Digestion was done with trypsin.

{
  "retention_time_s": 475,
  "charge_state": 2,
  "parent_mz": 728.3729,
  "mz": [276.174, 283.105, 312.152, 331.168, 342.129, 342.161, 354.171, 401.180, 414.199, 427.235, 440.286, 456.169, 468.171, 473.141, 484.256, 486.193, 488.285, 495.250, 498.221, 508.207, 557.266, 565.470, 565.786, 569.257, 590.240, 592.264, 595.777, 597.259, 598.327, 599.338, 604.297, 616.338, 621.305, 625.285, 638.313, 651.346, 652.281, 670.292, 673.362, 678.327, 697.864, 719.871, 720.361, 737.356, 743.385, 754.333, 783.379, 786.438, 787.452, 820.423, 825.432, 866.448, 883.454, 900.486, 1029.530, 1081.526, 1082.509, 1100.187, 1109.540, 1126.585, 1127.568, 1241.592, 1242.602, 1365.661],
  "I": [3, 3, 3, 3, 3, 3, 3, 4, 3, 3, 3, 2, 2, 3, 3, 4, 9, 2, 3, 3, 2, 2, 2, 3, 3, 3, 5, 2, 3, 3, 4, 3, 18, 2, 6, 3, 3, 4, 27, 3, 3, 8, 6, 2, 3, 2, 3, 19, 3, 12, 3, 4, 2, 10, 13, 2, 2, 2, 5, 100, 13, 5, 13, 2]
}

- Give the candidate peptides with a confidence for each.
  #1 TLDPENLGQGGVQK 99%

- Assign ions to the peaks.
    488.285 y5
  616.338 y6
  673.362 y7
  786.438 y8
  900.486 y9
  1029.530 y10
  1126.585 y11
  1241.592 y12
  621.305 y12^2+
  670.292 b6
  783.379 b7
  1082.509 b11
  883.454 y9-NH3
  1109.540 y11-NH3
  312.152 b3-H2O
  652.281 b6-H2O
  719.871 p-NH3^2+
  342.129 int. DPE
  414.199 int. ENLG
  456.169 int. DPEN

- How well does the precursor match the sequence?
  Since the calculated m/z is 728.3755, the error works out to -3.6 ppm.

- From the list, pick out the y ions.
  y5, y6, y7, y8, y9, y10, y11 and y12.

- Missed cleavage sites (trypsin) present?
  No site was missed.

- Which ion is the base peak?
  The signal at m/z 1126.585 corresponds to y11, namely the last 11 residues (PENLGQGGVQK), charge 1+.